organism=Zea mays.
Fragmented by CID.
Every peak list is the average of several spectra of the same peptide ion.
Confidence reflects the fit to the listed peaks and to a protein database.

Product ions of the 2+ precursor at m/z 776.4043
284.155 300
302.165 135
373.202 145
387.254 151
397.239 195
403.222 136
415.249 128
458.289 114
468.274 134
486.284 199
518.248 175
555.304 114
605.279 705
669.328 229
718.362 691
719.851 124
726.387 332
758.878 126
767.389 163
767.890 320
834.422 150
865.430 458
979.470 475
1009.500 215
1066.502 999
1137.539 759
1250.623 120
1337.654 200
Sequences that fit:
1. LTSLASNFISDLDR (prob. 99%)
Formula: C67H110N18O24
Intensity explained: 88%
Bond coverage: 11 of 13
Assigned peaks: 284.155 (b3-H2O); 302.165 (b3); 373.202 (internal TSLA); 387.254 (a4); 397.239 (b4-H2O); 403.222 (y3); 415.249 (b4); 458.289 (a5); 468.274 (b5-H2O); 486.284 (b5); 518.248 (y4); 555.304 (b6-H2O); 605.279 (y5); 669.328 (y12++); 718.362 (y6); 719.851 (y13++); 767.389 (parent-H2O++); 834.422 (b8); 865.430 (y7); 979.470 (y8); 1066.502 (y9); 1137.539 (y10); 1250.623 (y11); 1337.654 (y12)